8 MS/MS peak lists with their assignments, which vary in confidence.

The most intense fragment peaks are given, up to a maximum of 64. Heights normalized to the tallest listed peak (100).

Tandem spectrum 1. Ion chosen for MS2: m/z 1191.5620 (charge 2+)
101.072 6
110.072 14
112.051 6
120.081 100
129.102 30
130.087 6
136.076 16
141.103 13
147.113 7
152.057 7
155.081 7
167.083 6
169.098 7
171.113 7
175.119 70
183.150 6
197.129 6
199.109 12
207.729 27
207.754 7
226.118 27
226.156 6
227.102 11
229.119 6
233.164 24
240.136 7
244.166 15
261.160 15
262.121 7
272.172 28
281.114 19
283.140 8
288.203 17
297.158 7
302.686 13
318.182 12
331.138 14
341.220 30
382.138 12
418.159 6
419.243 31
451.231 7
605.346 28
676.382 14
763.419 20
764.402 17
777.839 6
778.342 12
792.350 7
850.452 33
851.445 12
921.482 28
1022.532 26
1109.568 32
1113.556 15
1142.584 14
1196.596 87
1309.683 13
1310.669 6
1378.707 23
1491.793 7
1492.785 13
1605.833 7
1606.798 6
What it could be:
#1 IFGGSTDNLS[Phospho]ISSTASSASVMIR with an M+1 precursor (99%)
Calculated monoisotopic mass: 2380.0982 Da | Intensity explained: 56% | Backbone bonds with an ion: 15 of 22 | Measured neutral mass: 2381.109 Da (M+1 peak)
What each peak is:
101.072 6 n/a
110.072 14 n/a
112.051 6 n/a
120.081 100 immonium F
129.102 30 n/a
130.087 6 n/a
136.076 16 n/a
141.103 13 n/a
147.113 7 n/a
152.057 7 n/a
155.081 7 n/a
167.083 6 n/a
169.098 7 n/a
171.113 7 n/a
175.119 70 y1
183.150 6 n/a
197.129 6 n/a
199.109 12 n/a
207.729 27 n/a
207.754 7 n/a
226.118 27 n/a
226.156 6 n/a
227.102 11 n/a
229.119 6 n/a
233.164 24 a2
240.136 7 n/a
244.166 15 n/a
261.160 15 b2
262.121 7 int. FGG
272.172 28 n/a
281.114 19 n/a
283.140 8 n/a
288.203 17 y2
297.158 7 n/a
302.686 13 n/a
318.182 12 b3
331.138 14 n/a
341.220 30 n/a
382.138 12 n/a
418.159 6 int. STDN
419.243 31 y3
451.231 7 n/a
605.346 28 y5
676.382 14 y6
763.419 20 y7
764.402 17 n/a
777.839 6 n/a
778.342 12 n/a
792.350 7 b8
850.452 33 y8
851.445 12 n/a
921.482 28 y9
1022.532 26 y10
1109.568 32 y11
1113.556 15 n/a
1142.584 14 n/a
1196.596 87 y12
1309.683 13 y13
1310.669 6 n/a
1378.707 23 y14-98
1491.793 7 y15-98
1492.785 13 y15-98 isotope
1605.833 7 y16-98
1606.798 6 n/a

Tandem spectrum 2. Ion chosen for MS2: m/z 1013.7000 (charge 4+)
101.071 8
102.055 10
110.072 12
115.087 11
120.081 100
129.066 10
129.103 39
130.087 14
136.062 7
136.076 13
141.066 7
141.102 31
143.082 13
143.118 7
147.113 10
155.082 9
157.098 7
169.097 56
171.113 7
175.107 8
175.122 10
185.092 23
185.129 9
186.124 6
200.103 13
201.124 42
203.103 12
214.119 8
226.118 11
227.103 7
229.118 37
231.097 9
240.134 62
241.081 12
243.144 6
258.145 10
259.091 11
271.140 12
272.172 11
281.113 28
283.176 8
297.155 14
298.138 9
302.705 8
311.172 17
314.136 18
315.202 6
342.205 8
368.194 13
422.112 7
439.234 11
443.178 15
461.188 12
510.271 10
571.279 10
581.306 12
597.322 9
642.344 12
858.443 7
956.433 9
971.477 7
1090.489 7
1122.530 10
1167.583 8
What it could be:
#1 TTEEQPS[Phospho]EEKPLEEKPAEEETVHEDTSSEKAAEEK with an M+1 precursor (25%)
#2 TTEEQPSEEKPLEEKPAEEETVHEDTSS[Phospho]EKAAEEK with an M+1 precursor (10%)
#3 TTEEQPSEEKPLEEKPAEEETVHEDTS[Phospho]SEKAAEEK with an M+1 precursor (10%)
#4 TTEEQPSEEKPLEEKPAEEET[Phospho]VHEDTSSEKAAEEK with an M+1 precursor (5%)
Localization is not certain.
Measured neutral mass: 4050.771 Da (M+1 peak)
What each peak is, assuming the first:
101.071 8 immonium Q
102.055 10 immonium E
110.072 12 immonium H
115.087 11 n/a
120.081 100 n/a
129.066 10 n/a
129.103 39 y1-18
130.087 14 y1-17
136.062 7 n/a
136.076 13 n/a
141.066 7 n/a
141.102 31 n/a
143.082 13 n/a
143.118 7 n/a
147.113 10 y1
155.082 9 n/a
157.098 7 n/a
169.097 56 n/a
171.113 7 n/a
175.107 8 a2
175.122 10 n/a
185.092 23 b2-18
185.129 9 n/a
186.124 6 n/a
200.103 13 n/a
201.124 42 n/a
203.103 12 b2
214.119 8 n/a
226.118 11 n/a
227.103 7 n/a
229.118 37 n/a
231.097 9 n/a
240.134 62 n/a
241.081 12 n/a
243.144 6 n/a
258.145 10 y2-18
259.091 11 n/a
271.140 12 n/a
272.172 11 n/a
281.113 28 n/a
283.176 8 n/a
297.155 14 n/a
298.138 9 n/a
302.705 8 n/a
311.172 17 n/a
314.136 18 b3-18
315.202 6 n/a
342.205 8 n/a
368.194 13 n/a
422.112 7 n/a
439.234 11 n/a
443.178 15 b4-18
461.188 12 b4
510.271 10 n/a
571.279 10 n/a
581.306 12 n/a
597.322 9 n/a
642.344 12 n/a
858.443 7 n/a
956.433 9 n/a
971.477 7 n/a
1090.489 7 n/a
1122.530 10 n/a
1167.583 8 n/a

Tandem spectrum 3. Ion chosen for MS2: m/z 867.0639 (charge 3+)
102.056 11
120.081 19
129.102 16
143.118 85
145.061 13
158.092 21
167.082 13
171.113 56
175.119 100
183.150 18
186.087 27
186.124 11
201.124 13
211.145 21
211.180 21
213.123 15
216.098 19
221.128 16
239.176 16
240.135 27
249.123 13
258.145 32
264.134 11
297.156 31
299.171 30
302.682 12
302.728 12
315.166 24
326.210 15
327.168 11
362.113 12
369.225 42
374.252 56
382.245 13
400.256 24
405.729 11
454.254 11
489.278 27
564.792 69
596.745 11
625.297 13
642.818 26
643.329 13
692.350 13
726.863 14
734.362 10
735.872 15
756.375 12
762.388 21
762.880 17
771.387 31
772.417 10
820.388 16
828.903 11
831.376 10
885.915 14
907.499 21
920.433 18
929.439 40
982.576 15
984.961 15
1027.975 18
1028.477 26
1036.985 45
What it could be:
#1 GLSGLSQSNDASVSS[Phospho]PAAERDDAKR with an M+1 precursor (75%)
#2 GLSGLSQSNDASVS[Phospho]SPAAERDDAKR with an M+1 precursor (20%)
Localization is not certain.
Measured neutral mass: 2598.170 Da (M+1 peak)
What each peak is, assuming the first:
102.056 11 immonium E
120.081 19 n/a
129.102 16 n/a
143.118 85 a2
145.061 13 int. SG
158.092 21 y1-17
167.082 13 n/a
171.113 56 b2
175.119 100 y1
183.150 18 n/a
186.087 27 n/a
186.124 11 n/a
201.124 13 int. LS
211.145 21 n/a
211.180 21 n/a
213.123 15 n/a
216.098 19 int. SQ
221.128 16 n/a
239.176 16 n/a
240.135 27 b3-18
249.123 13 n/a
258.145 32 b3
264.134 11 n/a
297.156 31 b4-18
299.171 30 n/a
302.682 12 n/a
302.728 12 n/a
315.166 24 b4
326.210 15 n/a
327.168 11 n/a
362.113 12 n/a
369.225 42 n/a
374.252 56 y3
382.245 13 n/a
400.256 24 n/a
405.729 11 n/a
454.254 11 n/a
489.278 27 y4
564.792 69 y10^2
596.745 11 n/a
625.297 13 n/a
642.818 26 y12-98^2
643.329 13 n/a
692.350 13 y13-98^2
726.863 14 n/a
734.362 10 n/a
735.872 15 y14-98^2
756.375 12 n/a
762.388 21 n/a
762.880 17 n/a
771.387 31 y15-98^2
772.417 10 n/a
820.388 16 n/a
828.903 11 y16-98^2
831.376 10 n/a
885.915 14 y17-98^2
907.499 21 n/a
920.433 18 n/a
929.439 40 y18-98^2
982.576 15 n/a
984.961 15 n/a
1027.975 18 n/a
1028.477 26 n/a
1036.985 45 y20-98^2

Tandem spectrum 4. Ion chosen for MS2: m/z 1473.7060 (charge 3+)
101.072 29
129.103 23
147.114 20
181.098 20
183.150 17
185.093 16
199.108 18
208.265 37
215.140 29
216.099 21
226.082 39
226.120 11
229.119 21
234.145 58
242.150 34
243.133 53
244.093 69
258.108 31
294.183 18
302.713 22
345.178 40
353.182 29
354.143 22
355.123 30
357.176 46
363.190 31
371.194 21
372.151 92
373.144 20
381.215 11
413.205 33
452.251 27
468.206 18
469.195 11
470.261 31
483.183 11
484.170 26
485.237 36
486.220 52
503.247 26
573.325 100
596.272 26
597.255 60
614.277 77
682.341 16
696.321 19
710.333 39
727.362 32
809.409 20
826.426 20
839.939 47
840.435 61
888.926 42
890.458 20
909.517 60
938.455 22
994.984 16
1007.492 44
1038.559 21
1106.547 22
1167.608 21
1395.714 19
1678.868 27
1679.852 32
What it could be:
#1 LENEQIVESALDEDGTSPTVTAIQTPSVEVEEPRT[Phospho]PIESK with an M+1 precursor (85%)
Calculated monoisotopic mass: 4417.0949 Da | Intensity explained: 82% | Backbone bonds with an ion: 12 of 39 | Measured neutral mass: 4418.096 Da (M+1 peak)
What each peak is:
101.072 29 immonium Q
129.103 23 y1-18
147.114 20 y1
181.098 20 int. PT-18
183.150 17 n/a
185.093 16 int. SP
199.108 18 int. PT
208.265 37 n/a
215.140 29 a2
216.099 21 int. EN-28
226.082 39 int. EN-18
226.120 11 n/a
229.119 21 int. VE
234.145 58 y2
242.150 34 int. QI
243.133 53 b2
244.093 69 int. EN
258.108 31 int. EQ
294.183 18 n/a
302.713 22 n/a
345.178 40 y3-18
353.182 29 int. EQI-18
354.143 22 int. NEQ-18
355.123 30 n/a
357.176 46 b3
363.190 31 y3
371.194 21 int. EQI
372.151 92 int. NEQ
373.144 20 n/a
381.215 11 n/a
413.205 33 int. PSVE
452.251 27 n/a
468.206 18 b4-18
469.195 11 b4-17
470.261 31 int. EQIV
483.183 11 n/a
484.170 26 n/a
485.237 36 int. NEQI
486.220 52 b4
503.247 26 n/a
573.325 100 y5
596.272 26 b5-18
597.255 60 b5-17
614.277 77 b5
682.341 16 n/a
696.321 19 n/a
710.333 39 b6-17
727.362 32 b6
809.409 20 b7-17
826.426 20 b7
839.939 47 y15-98^2
840.435 61 y15-98^2 isotope
888.926 42 y15^2
890.458 20 y16-98^2
909.517 60 y8-98
938.455 22 b8-17
994.984 16 n/a
1007.492 44 y8
1038.559 21 y9-98
1106.547 22 n/a
1167.608 21 y10-98
1395.714 19 y12-98
1678.868 27 y15-98
1679.852 32 n/a

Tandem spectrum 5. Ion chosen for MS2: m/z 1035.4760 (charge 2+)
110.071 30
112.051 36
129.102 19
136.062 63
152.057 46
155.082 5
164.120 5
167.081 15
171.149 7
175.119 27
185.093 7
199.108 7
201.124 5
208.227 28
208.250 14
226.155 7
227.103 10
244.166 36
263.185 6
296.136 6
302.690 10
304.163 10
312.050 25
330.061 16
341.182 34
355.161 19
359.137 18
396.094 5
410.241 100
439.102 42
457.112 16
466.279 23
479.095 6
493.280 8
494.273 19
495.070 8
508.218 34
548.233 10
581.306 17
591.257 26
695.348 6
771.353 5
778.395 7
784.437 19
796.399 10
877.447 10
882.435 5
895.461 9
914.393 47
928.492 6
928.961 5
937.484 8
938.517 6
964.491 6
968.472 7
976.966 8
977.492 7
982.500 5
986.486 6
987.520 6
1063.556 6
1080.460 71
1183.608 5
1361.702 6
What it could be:
#1 VVTGHSNTVSVTPTT[Phospho]PS[Phospho]PK with an M+1 precursor (70%)
#2 VVTGHSNTVSVT[Phospho]PTTPS[Phospho]PK with an M+1 precursor (20%)
Localization is not certain.
Measured neutral mass: 2068.937 Da (M+1 peak)
What each peak is, assuming the first:
110.071 30 immonium H
112.051 36 n/a
129.102 19 y1-18
136.062 63 n/a
152.057 46 n/a
155.082 5 n/a
164.120 5 n/a
167.081 15 n/a
171.149 7 a2
175.119 27 n/a
185.093 7 n/a
199.108 7 n/a
201.124 5 n/a
208.227 28 n/a
208.250 14 n/a
226.155 7 y2-18
227.103 10 n/a
244.166 36 y2
263.185 6 n/a
296.136 6 int. TGH
302.690 10 n/a
304.163 10 n/a
312.050 25 n/a
330.061 16 n/a
341.182 34 n/a
355.161 19 n/a
359.137 18 n/a
396.094 5 n/a
410.241 100 y4-98
439.102 42 n/a
457.112 16 n/a
466.279 23 a5
479.095 6 n/a
493.280 8 n/a
494.273 19 b5
495.070 8 n/a
508.218 34 y4
548.233 10 n/a
581.306 17 b6
591.257 26 y5-98
695.348 6 b7
771.353 5 n/a
778.395 7 n/a
784.437 19 n/a
796.399 10 b8
877.447 10 b9-18
882.435 5 n/a
895.461 9 b9
914.393 47 n/a
928.492 6 n/a
928.961 5 n/a
937.484 8 n/a
938.517 6 n/a
964.491 6 b10-18
968.472 7 n/a
976.966 8 n/a
977.492 7 n/a
982.500 5 b10
986.486 6 n/a
987.520 6 n/a
1063.556 6 b11-18
1080.460 71 n/a
1183.608 5 n/a
1361.702 6 n/a

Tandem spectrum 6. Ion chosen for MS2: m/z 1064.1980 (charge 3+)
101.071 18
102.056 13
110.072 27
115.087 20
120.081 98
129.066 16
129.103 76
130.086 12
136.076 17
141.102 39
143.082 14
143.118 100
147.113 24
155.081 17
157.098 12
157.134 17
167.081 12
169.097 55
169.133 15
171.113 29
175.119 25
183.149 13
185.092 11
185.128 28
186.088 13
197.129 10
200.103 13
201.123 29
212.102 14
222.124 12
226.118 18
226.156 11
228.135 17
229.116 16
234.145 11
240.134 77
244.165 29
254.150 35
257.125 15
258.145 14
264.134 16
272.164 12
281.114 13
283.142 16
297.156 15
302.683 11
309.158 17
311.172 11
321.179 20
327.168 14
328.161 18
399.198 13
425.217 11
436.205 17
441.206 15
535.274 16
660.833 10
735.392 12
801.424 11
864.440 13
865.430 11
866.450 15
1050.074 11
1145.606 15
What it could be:
#1 EKS[Phospho]PPGYHDGRPVIMVLSPAIESIVDSSK with an M+2 precursor (45%)
#2 EKSPPGYHDGRPVIMVLS[Phospho]PAIESIVDSSK with an M+2 precursor (30%)
#3 EKSPPGY[Phospho]HDGRPVIMVLSPAIESIVDSSK with an M+2 precursor (10%)
Localization is not certain.
Measured neutral mass: 3189.572 Da (M+2 peak)
What each peak is, assuming the first:
101.071 18 n/a
102.056 13 a1
110.072 27 immonium H
115.087 20 n/a
120.081 98 n/a
129.066 16 n/a
129.103 76 y1-18
130.086 12 y1-17
136.076 17 immonium Y
141.102 39 n/a
143.082 14 n/a
143.118 100 n/a
147.113 24 y1
155.081 17 n/a
157.098 12 n/a
157.134 17 n/a
167.081 12 n/a
169.097 55 n/a
169.133 15 n/a
171.113 29 n/a
175.119 25 n/a
183.149 13 n/a
185.092 11 n/a
185.128 28 n/a
186.088 13 n/a
197.129 10 n/a
200.103 13 n/a
201.123 29 n/a
212.102 14 n/a
222.124 12 n/a
226.118 18 n/a
226.156 11 n/a
228.135 17 n/a
229.116 16 n/a
234.145 11 y2
240.134 77 b2-18
244.165 29 n/a
254.150 35 n/a
257.125 15 n/a
258.145 14 b2
264.134 16 n/a
272.164 12 n/a
281.114 13 n/a
283.142 16 n/a
297.156 15 n/a
302.683 11 n/a
309.158 17 n/a
311.172 11 n/a
321.179 20 y3
327.168 14 b3-98
328.161 18 n/a
399.198 13 n/a
425.217 11 n/a
436.205 17 y4
441.206 15 n/a
535.274 16 y5
660.833 10 n/a
735.392 12 y7
801.424 11 n/a
864.440 13 y8
865.430 11 n/a
866.450 15 n/a
1050.074 11 n/a
1145.606 15 y11

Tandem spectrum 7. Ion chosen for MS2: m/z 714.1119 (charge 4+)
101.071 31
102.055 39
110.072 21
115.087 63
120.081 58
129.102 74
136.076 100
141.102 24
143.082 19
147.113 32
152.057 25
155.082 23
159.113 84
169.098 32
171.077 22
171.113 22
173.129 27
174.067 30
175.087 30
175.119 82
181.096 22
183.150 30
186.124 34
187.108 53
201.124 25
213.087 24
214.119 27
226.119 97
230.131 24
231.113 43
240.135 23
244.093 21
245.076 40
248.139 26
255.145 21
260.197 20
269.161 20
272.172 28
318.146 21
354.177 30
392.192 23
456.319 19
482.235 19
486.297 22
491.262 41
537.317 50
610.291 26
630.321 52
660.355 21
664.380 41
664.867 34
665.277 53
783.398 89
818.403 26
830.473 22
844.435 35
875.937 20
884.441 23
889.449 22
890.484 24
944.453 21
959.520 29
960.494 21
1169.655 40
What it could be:
#1 ST[Phospho]PAAVIEPQPQQQQPIELAEDVKR with an M+1 precursor (35%)
#2 S[Phospho]TPAAVIEPQPQQQQPIELAEDVKR with an M+1 precursor (25%)
Localization is not certain.
Measured neutral mass: 2852.418 Da (M+1 peak)
What each peak is, assuming the first:
101.071 31 immonium Q
102.055 39 immonium E
110.072 21 n/a
115.087 63 n/a
120.081 58 n/a
129.102 74 n/a
136.076 100 n/a
141.102 24 n/a
143.082 19 n/a
147.113 32 n/a
152.057 25 n/a
155.082 23 n/a
159.113 84 n/a
169.098 32 n/a
171.077 22 b2-98
171.113 22 n/a
173.129 27 n/a
174.067 30 n/a
175.087 30 n/a
175.119 82 y1
181.096 22 n/a
183.150 30 n/a
186.124 34 n/a
187.108 53 n/a
201.124 25 n/a
213.087 24 n/a
214.119 27 n/a
226.119 97 n/a
230.131 24 n/a
231.113 43 n/a
240.135 23 n/a
244.093 21 n/a
245.076 40 n/a
248.139 26 n/a
255.145 21 n/a
260.197 20 n/a
269.161 20 n/a
272.172 28 n/a
318.146 21 n/a
354.177 30 n/a
392.192 23 n/a
456.319 19 n/a
482.235 19 n/a
486.297 22 n/a
491.262 41 n/a
537.317 50 n/a
610.291 26 n/a
630.321 52 n/a
660.355 21 n/a
664.380 41 n/a
664.867 34 n/a
665.277 53 n/a
783.398 89 n/a
818.403 26 n/a
830.473 22 y7
844.435 35 n/a
875.937 20 n/a
884.441 23 n/a
889.449 22 n/a
890.484 24 n/a
944.453 21 n/a
959.520 29 y8
960.494 21 n/a
1169.655 40 y10

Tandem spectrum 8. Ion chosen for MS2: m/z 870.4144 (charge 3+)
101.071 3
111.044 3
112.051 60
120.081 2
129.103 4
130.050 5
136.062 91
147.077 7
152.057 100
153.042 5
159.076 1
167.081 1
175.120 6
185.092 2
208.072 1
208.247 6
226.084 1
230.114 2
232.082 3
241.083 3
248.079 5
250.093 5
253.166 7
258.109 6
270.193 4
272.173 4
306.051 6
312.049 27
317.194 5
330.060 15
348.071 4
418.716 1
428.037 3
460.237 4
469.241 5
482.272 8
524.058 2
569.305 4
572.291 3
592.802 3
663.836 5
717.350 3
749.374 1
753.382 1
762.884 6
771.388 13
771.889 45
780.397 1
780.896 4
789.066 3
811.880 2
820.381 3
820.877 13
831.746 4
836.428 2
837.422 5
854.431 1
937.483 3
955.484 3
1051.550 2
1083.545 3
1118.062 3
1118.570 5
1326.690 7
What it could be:
#1 IRPDSPSTTQTPSSTRPVS[Phospho]EKEQ with an M+1 precursor (40%)
#2 IRPDSPSTTQTPSS[Phospho]TRPVSEKEQ with an M+1 precursor (20%)
#3 IRPDSPSTTQTPS[Phospho]STRPVSEKEQ with an M+1 precursor (15%)
#4 IRPDSPSTTQTPSST[Phospho]RPVSEKEQ with an M+1 precursor (15%)
Localization is not certain.
Measured neutral mass: 2608.221 Da (M+1 peak)
What each peak is, assuming the first:
101.071 3 immonium Q
111.044 3 n/a
112.051 60 n/a
120.081 2 n/a
129.103 4 n/a
130.050 5 y1-17
136.062 91 n/a
147.077 7 y1
152.057 100 n/a
153.042 5 n/a
159.076 1 n/a
167.081 1 n/a
175.120 6 b3-18^2
185.092 2 n/a
208.072 1 n/a
208.247 6 n/a
226.084 1 n/a
230.114 2 n/a
232.082 3 n/a
241.083 3 n/a
248.079 5 n/a
250.093 5 n/a
253.166 7 b2-17
258.109 6 y2-18
270.193 4 b2
272.173 4 n/a
306.051 6 n/a
312.049 27 n/a
317.194 5 n/a
330.060 15 n/a
348.071 4 n/a
418.716 1 b8-18^2
428.037 3 n/a
460.237 4 n/a
469.241 5 b9-18^2
482.272 8 b4
524.058 2 n/a
569.305 4 b5
572.291 3 n/a
592.802 3 b11^2
663.836 5 y12-98^2
717.350 3 n/a
749.374 1 n/a
753.382 1 b7
762.884 6 n/a
771.388 13 n/a
771.889 45 n/a
780.397 1 n/a
780.896 4 n/a
789.066 3 n/a
811.880 2 n/a
820.381 3 n/a
820.877 13 n/a
831.746 4 n/a
836.428 2 b8-18
837.422 5 precursor-98^3
854.431 1 b8
937.483 3 b9-18
955.484 3 b9
1051.550 2 n/a
1083.545 3 b10
1118.062 3 b21-98^2
1118.570 5 b21-98^2 isotope
1326.690 7 n/a

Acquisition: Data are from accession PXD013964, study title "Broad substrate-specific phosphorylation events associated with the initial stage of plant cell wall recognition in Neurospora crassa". Species sampled: Neurospora crassa. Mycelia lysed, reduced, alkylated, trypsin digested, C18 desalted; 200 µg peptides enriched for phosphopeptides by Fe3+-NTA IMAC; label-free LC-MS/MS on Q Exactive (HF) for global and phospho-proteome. Protease: trypsin.